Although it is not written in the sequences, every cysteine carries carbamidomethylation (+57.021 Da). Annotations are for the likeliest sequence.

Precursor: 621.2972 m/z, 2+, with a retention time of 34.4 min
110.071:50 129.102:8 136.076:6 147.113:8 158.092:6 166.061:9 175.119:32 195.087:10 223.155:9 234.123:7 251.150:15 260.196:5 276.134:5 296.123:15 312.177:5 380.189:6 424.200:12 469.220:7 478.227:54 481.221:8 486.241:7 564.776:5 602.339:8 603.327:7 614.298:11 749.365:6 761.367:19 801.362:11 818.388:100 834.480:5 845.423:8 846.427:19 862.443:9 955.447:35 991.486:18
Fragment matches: y1 +R at 175.119, y2 +H at 312.177, y4 +SS at 486.241, y5 +Q at 614.298, y6 +F at 761.367, y7 +G at 818.388, y8 +H at 955.447, y8++ at 478.227, b3 +(+42.01)-MIH at 424.200, b4 +G at 481.221, y1-NH3 at 158.092, y7-NH3 at 801.362, internal HG at 195.087, internal IH-CO at 223.155, internal IH at 251.150, internal FQ at 276.134, H immonium at 110.071
Best hit: (+42.01)-MIHGFQSSHR [almost certain, 99%]
Modifications: acetylation on the N-terminus | Elemental formula: C53H80N18O15S | Mass error: +2.2 ppm | Taxon: Homo sapiens | Measured neutral mass: 1240.580 Da | Order taken from the database: M1-I2

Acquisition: Material from Homo sapiens was analysed. Experimental condition: clinical group: histologically normal; time: adult; material: CD8+ T cells; extract: basic reversed-phase peptide fractionation; method: basic reversed-phase fractionation, LTQ Orbitrap Elite; fraction: 16. The peptides result from digestion with trypsin. These are HCD spectra.